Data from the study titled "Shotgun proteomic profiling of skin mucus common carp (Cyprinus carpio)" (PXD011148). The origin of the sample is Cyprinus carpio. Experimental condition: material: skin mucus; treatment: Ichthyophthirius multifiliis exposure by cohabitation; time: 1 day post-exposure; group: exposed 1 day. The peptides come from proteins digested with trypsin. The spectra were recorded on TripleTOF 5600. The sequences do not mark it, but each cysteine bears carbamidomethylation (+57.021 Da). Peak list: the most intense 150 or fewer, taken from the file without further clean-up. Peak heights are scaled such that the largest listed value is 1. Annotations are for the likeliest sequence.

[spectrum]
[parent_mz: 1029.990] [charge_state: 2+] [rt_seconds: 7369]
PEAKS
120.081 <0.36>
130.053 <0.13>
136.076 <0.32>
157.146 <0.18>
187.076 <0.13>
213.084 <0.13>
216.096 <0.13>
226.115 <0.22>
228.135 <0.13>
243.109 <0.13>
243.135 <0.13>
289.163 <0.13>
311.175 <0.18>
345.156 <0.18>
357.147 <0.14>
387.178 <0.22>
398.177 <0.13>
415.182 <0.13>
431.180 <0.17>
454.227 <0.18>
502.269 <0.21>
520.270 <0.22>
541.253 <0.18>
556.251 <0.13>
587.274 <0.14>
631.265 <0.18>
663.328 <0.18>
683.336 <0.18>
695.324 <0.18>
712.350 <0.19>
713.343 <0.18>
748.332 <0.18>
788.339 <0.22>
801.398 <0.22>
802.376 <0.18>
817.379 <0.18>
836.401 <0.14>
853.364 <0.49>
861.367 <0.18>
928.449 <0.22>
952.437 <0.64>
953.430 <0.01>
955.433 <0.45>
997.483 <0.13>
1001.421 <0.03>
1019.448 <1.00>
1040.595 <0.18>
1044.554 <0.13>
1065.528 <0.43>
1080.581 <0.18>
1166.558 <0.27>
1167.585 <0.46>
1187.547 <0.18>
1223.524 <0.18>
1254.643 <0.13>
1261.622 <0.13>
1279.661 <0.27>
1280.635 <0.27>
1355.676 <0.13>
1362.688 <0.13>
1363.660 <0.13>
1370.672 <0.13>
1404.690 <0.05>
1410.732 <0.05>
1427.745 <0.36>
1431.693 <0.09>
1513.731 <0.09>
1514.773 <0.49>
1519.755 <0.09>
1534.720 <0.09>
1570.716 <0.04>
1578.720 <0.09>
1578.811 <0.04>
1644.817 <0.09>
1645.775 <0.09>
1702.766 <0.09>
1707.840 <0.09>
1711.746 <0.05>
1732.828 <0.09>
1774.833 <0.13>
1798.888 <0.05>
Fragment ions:
immonium F: 120.08
y(2): 289.16
b(4): 415.18
y(6): 853.36
y(7): 952.44
y(8): 1065.53
y(9): 1166.56
y(10)-H2O: 1261.62
y(10): 1279.66
y(12): 1513.73
y(13): 1644.82
Peptide matches:
1) GDLEMSFLTLVQCFENR - 99%
Elemental formula: C89H139N23O29S2; Cleavages seen: 8 of 16; Precursor neutral mass: 2057.965 Da; Order not fixed by the main ion series: G1-E4, S6-F7, Q12-E15, N16-R17